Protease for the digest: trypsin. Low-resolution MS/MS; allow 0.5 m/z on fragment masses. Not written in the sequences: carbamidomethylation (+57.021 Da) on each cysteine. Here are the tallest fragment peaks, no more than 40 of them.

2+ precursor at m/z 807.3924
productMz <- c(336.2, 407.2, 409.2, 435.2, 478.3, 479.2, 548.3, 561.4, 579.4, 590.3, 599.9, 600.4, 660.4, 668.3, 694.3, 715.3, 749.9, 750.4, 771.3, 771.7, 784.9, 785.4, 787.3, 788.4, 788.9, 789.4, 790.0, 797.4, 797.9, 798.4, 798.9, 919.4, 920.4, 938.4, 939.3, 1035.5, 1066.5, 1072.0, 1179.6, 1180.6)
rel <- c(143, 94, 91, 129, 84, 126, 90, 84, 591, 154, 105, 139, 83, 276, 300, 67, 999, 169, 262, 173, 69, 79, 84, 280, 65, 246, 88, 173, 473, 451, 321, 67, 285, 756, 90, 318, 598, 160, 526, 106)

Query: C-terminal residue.
R, arginine.

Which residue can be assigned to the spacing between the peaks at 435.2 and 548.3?
Subtraction gives 113.1, which matches the residue mass of leucine or isoleucine (L/I) (113.1).

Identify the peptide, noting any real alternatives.
DYGVLKEDDGIAYR, probability 99%

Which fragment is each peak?
y3 at 409.2, y5 at 579.4, y6 at 694.3, y8 at 938.4, y9 at 1066.5, y10 at 1179.6, y10^2 at 590.3, y12^2 at 668.3, y13^2 at 749.9, b3 at 336.2, b4 at 435.2, b5 at 548.3, b8 at 920.4, b9 at 1035.5, y5-18 at 561.4, b7-17 at 788.4, a4 at 407.2, prec-18^2 at 798.4, y8 isotope at 939.3, y10 isotope at 1180.6

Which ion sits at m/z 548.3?
Ion: b5. m/z: 548.3. Corresponds to the first 5 residues (DYGVL), charge 1+.

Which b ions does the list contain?
b3, b4, b5, b8 and b9.

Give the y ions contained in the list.
y3, y5, y6, y8, y9, y10, y12 and y13.